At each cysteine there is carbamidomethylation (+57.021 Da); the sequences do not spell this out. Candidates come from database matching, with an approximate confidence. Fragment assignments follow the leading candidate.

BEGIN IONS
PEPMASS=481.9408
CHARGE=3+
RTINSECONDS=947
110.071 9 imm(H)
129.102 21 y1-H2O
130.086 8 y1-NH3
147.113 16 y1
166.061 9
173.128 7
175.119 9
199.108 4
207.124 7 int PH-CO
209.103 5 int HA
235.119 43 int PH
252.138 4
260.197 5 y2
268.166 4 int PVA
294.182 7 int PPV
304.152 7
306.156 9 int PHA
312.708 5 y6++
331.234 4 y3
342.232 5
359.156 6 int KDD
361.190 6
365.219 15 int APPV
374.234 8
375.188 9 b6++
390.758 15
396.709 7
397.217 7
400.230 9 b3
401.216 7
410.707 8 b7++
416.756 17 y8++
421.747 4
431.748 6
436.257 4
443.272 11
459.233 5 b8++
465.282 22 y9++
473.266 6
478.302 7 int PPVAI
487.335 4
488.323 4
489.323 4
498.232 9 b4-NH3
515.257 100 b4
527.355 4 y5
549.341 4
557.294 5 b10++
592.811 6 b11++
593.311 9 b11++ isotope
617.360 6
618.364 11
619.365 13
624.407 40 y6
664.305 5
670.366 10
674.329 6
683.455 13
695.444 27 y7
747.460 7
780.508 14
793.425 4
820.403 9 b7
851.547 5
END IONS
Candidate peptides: {"RKDDPHAPPVAIK": "near certain, 99%"}
Molecular formula: C64H106N20O18; Error: +0.8 ppm; Bonds covered: 9 of 12; Source protein: AGC kinase (TGME49_226030, A0A125YVN4); Position in protein: 53-65; Organism: Toxoplasma gondii; Stretches of unproven order: R1-D3, P9-V10

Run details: Organism: Toxoplasma gondii ME49. The sample: strain: ME49; extract: in-gel tryptic digest. Protease used: trypsin. The spectra were recorded on Orbitrap Eclipse.